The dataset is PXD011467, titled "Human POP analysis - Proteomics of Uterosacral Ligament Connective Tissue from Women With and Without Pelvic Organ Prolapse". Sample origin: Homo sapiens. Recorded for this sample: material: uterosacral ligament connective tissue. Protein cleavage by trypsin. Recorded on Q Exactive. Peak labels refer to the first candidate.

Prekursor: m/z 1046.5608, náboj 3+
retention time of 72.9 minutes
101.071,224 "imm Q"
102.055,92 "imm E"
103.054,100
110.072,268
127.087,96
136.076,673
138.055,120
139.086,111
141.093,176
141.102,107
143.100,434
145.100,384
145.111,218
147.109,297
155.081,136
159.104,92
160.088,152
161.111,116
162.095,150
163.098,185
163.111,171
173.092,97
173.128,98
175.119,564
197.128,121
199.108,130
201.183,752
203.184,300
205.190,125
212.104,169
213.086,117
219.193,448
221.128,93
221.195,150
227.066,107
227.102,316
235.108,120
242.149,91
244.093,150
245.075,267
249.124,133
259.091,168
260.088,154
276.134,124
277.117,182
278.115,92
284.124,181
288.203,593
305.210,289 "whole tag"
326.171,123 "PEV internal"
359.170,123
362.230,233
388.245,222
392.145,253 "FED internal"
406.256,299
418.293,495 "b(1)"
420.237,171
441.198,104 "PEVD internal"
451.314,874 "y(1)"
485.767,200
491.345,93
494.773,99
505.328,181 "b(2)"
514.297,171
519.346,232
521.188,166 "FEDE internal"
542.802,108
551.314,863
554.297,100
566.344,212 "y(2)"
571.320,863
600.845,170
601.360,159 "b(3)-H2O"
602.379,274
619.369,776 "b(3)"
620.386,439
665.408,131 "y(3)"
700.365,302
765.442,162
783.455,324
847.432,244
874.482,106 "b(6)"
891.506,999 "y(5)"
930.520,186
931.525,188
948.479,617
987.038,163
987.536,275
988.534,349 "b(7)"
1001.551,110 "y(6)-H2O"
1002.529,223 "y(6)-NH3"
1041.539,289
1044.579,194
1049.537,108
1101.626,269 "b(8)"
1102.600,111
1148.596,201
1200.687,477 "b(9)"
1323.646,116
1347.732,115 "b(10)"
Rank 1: [iTRAQ8plex]-LSNPGTNLVFEDEITALQPEVDK[iTRAQ8plex]
P(correct): 99%
Modifications: an iTRAQ 8-plex tag on the N-terminus and an iTRAQ 8-plex tag on K23; Theoretical neutral mass: 3136.6753 Da; Mass error: -4.7 ppm; Matched intensity: 27%; Backbone bonds with an ion: 12 of 22; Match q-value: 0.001; Protein match: 5'-nucleotidase (NT5E, P21589); Protein's organism: Homo sapiens; Measured neutral mass: 3136.661 Da